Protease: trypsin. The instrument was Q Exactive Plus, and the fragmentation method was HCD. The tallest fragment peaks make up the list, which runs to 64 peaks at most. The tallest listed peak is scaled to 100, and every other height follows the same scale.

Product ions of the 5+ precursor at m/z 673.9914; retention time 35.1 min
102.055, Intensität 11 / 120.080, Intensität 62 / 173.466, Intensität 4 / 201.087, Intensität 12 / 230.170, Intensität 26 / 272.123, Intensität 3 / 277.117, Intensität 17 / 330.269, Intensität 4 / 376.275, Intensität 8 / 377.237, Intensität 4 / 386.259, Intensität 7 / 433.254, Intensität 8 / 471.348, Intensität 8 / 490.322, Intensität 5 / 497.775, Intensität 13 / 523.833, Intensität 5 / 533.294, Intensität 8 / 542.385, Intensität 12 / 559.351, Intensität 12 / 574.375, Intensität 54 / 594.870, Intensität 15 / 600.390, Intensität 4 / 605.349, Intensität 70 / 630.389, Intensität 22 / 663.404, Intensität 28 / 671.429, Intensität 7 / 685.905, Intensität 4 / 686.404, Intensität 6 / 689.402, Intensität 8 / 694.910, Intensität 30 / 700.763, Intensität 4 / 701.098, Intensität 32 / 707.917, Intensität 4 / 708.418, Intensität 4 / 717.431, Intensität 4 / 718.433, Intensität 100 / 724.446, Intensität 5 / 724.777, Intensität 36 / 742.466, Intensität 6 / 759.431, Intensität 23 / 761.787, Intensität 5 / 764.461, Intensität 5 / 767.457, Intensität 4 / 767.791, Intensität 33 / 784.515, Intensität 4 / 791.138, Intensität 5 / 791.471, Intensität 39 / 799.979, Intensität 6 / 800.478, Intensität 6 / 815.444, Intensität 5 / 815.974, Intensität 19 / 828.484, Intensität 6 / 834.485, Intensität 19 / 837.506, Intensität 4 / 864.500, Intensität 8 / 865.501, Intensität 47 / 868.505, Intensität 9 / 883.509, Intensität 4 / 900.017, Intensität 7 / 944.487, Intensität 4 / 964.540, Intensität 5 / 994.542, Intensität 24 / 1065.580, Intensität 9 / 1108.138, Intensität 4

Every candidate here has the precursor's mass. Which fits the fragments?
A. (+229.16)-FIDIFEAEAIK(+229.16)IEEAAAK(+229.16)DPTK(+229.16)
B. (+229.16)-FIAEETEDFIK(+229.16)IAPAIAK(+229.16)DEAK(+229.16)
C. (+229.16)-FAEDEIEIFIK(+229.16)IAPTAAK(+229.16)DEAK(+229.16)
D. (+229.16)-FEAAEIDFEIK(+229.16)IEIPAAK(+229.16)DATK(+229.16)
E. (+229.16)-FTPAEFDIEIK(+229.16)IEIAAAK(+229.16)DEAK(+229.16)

A. Matched fragment ions of the b and y series: 25 for A, 3 for B, 3 for C, 3 for D and 3 for E.

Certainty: confident, 99%
Fragment annotation: y1 = 376.275; y3 = 574.375; y4 = 689.402; y5++ = 523.833; y6++ = 559.351; y7++ = 594.870; y8++ = 630.389; y9++ = 694.910; y10++ = 759.431; y11++ = 815.974; y12+++ = 663.404; y13+++ = 701.098; y14+++ = 724.777; y15+++ = 767.791; y16+++ = 791.471; y17+++ = 834.485; y18+++ = 883.509; b1 = 377.237; b2 = 490.322; b3 = 605.349; b4 = 718.433; b5 = 865.501; b6 = 994.542; b7 = 1065.580; b11++ = 868.505; y9-H2O++ = 685.905; y9-NH3++ = 686.404; a5 = 837.506; internal-EA = 201.087; internal-AEA = 272.123; internal-FE = 277.117; internal-IK(+229.16) = 471.348; internal-AIK(+229.16) = 542.385; internal-K(+229.16)IE = 600.390; internal-EAIK(+229.16) = 671.429; immonium E = 102.055; immonium F = 120.080; whole tag = 230.170